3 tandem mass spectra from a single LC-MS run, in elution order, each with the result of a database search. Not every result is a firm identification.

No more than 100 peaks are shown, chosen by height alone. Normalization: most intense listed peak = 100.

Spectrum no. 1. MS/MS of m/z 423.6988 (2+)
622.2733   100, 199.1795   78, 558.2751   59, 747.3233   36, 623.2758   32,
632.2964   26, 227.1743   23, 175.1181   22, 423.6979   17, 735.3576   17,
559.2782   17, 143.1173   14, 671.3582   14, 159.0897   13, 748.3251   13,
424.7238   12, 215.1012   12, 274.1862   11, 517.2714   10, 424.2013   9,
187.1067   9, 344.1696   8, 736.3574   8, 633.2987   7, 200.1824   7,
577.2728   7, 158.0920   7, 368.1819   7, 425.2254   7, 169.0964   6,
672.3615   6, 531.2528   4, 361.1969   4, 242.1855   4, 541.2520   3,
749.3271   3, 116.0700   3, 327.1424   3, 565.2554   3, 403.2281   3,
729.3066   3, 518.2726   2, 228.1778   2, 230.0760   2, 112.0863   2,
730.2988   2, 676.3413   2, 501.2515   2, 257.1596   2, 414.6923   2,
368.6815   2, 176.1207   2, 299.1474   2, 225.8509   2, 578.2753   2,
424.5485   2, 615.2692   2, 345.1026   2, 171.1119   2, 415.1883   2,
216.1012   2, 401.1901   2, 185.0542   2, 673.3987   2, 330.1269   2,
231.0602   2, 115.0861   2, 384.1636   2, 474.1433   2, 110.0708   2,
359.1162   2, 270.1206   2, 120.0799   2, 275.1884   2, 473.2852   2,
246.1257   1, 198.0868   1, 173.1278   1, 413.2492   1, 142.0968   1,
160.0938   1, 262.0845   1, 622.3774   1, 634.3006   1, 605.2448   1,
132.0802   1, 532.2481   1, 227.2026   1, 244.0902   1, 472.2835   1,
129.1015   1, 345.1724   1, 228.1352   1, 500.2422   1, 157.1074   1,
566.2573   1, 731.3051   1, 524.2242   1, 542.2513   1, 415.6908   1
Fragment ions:
y(1)+: 175.1181
y(2)+: 274.1862
y(3)+: 403.2281
y(4)+: 517.2714
y(5)+: 632.2964
y(6)+: 747.3233
b(2)+: 215.1012
b(3)+: 330.1269
y(1)-H2O+: 157.1074
y(1)-NH3+: 158.0920
y(2)-NH3+: 257.1596
y(4)-NH3+: 500.2422
y(5)-NH3+: 615.2692
y(6)-H2O+: 729.3066
y(6)-NH3+: 730.2988
a(2)+: 187.1067
precursor-H2O++: 414.6923
precursor-NH3++: 415.1883
precursor++: 423.6979
int. DDN: 345.1026
int. DNE: 359.1162
int. DDNE: 474.1433
imm. R-NH3: 112.0863
y(1)+ isotope: 176.1207
y(2)+ isotope: 275.1884
precursor-NH3++ isotope: 415.6908
precursor++ isotope: 424.2013
y(4)+ isotope: 518.2726
y(5)+ isotope: 633.2987
y(5)+ 2nd isotope: 634.3006
y(6)-NH3+ isotope: 731.3051
y(6)+ isotope: 748.3251
y(6)+ 2nd isotope: 749.3271
Shortlist:
1) VDDNEVR | 99%

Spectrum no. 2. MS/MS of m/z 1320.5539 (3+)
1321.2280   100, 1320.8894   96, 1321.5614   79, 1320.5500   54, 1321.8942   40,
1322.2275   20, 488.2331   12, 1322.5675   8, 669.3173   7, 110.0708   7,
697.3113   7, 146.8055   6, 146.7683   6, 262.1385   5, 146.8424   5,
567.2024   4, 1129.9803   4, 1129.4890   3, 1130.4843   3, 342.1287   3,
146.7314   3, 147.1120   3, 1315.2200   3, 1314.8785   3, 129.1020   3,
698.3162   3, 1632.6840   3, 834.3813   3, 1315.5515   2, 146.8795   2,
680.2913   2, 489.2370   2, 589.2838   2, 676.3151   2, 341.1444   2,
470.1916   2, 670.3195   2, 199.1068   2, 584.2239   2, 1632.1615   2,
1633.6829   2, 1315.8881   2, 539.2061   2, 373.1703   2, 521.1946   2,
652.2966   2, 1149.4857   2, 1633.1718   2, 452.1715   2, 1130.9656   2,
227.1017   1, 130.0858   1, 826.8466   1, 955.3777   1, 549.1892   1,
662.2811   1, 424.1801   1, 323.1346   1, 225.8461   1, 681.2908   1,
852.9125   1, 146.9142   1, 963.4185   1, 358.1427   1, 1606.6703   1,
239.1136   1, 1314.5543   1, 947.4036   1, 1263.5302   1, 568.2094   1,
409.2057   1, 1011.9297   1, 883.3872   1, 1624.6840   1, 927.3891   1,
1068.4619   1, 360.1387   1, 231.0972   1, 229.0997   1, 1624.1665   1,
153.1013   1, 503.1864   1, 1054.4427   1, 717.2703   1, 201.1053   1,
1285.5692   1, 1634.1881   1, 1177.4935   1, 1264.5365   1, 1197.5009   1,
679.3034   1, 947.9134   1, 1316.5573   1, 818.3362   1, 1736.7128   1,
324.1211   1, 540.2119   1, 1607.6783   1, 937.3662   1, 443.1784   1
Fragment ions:
y(1)+: 147.1120
y(2)+: 262.1385
y(4)+: 488.2331
y(5)+: 589.2838
y(6)+: 676.3151
y(8)+: 834.3813
y(9)+: 963.4185
y(11)+: 1149.4857
y(12)+: 1263.5302
y(15)+: 1606.6703
y(29)++: 1632.1615
b(3)+: 341.1444
b(4)+: 470.1916
b(5)+: 584.2239
b(6)+: 697.3113
b(9)+: 1054.4427
b(16)++: 947.4036
b(17)++: 1011.9297
b(20)++: 1177.4935
b(31)++: 1736.7128
y(1)-H2O+: 129.1020
y(1)-NH3+: 130.0858
y(3)-H2O+: 373.1703
b(2)-NH3+: 227.1017
b(3)-H2O+: 323.1346
b(3)-NH3+: 324.1211
b(4)-H2O+: 452.1715
b(5)-NH3+: 567.2024
b(6)-H2O+: 679.3034
b(6)-NH3+: 680.2913
a(6)+: 669.3173
precursor-H2O+++: 1314.5543
precursor+++: 1320.5500
int. TP: 199.1068
int. PM-CO: 201.1053
int. PM: 229.0997
int. ET: 231.0972
int. TH: 239.1136
int. PED: 342.1287
int. PME: 358.1427
int. ETE: 360.1387
int. TPED: 443.1784
int. PMETEE: 717.2703
imm. H: 110.0708
y(4)+ isotope: 489.2370
b(5)-NH3+ isotope: 568.2094
a(6)+ isotope: 670.3195
b(6)-NH3+ isotope: 681.2908
b(6)+ isotope: 698.3162
b(16)++ isotope: 947.9134
y(12)+ isotope: 1264.5365
precursor-H2O+++ isotope: 1314.8785
precursor-H2O+++ 2nd isotope: 1315.2200
precursor-H2O+++ 3rd isotope: 1315.5515
precursor+++ isotope: 1320.8894
precursor+++ 2nd isotope: 1321.2280
precursor+++ 3rd isotope: 1321.5614
y(15)+ isotope: 1607.6783
Shortlist:
1) KDD(-18.01)ENIPMETEETHLEETTESQQNGEEGTSTPEDK | 60%
2) KD(-18.01)DENIPMETEETHLEETTESQQNGEEGTSTPEDK | 20%
3) KDDE(-18.01)NIPMETEETHLEETTESQQNGEEGTSTPEDK | 5%

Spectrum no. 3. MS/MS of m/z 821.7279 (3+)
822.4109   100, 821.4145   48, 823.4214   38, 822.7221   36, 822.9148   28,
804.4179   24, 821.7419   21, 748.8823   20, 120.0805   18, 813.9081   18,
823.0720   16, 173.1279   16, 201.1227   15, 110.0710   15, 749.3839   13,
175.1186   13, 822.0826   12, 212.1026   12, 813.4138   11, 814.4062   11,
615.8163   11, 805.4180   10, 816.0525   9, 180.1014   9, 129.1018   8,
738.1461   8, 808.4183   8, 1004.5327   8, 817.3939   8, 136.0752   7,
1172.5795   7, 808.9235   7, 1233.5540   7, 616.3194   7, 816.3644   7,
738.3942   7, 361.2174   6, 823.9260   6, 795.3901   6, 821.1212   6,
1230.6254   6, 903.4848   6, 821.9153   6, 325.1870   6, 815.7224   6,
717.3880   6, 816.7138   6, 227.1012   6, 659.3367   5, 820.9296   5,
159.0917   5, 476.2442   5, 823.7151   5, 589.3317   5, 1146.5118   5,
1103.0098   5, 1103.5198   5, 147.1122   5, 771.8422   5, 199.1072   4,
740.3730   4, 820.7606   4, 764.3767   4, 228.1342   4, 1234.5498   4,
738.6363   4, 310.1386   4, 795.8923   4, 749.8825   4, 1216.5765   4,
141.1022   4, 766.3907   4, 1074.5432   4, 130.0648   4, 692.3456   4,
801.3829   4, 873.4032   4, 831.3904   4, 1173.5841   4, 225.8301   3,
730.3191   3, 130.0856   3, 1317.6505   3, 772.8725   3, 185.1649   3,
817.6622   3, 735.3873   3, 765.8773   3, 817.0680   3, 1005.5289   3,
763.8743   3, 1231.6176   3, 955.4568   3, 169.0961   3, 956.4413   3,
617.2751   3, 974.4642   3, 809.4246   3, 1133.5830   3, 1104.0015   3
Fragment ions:
y(1)+: 175.1186
y(3)+: 361.2174
y(4)+: 476.2442
y(5)+: 589.3317
y(6)+: 717.3880
y(7)+: 804.4179
y(8)+: 903.4848
y(9)+: 1004.5327
y(10)+: 1133.5830
y(11)+: 1230.6254
y(11)++: 615.8163
y(12)+: 1317.6505
y(12)++: 659.3367
y(20)+++: 764.3767
b(8)+: 831.3904
b(10)+: 1146.5118
b(11)+: 1233.5540
b(11)++: 617.2751
b(13)++: 730.3191
b(14)-H2O++: 771.8422
precursor-H2O+++: 815.7224
int. GGP: 212.1026
imm. F: 120.0805
imm. W: 159.0917
y(11)++ isotope: 616.3194
y(7)+ isotope: 805.4180
precursor-H2O+++ isotope: 816.0525
y(9)+ isotope: 1005.5289
b(11)+ isotope: 1234.5498
Shortlist:
1) DGGPATK(+57.02)FWESPETVSQLDSVR | 40%
2) (+57.02)-DGGPATKFWESPETVSQLDSVR | 25%
3) D(+57.02)GGPATKFWESPETVSQLDSVR | 5%
4) anything else | 30%

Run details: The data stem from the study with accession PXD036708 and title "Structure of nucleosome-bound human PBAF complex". The sample originates from Homo sapiens. Sample details: strain: Expi293F; material: purified recombinant PBAF complex bound to acetylated nucleosome; treatment: DSS cross-linking with ADP-BeF3. Digestion: trypsin. Setup: Q Exactive, HCD.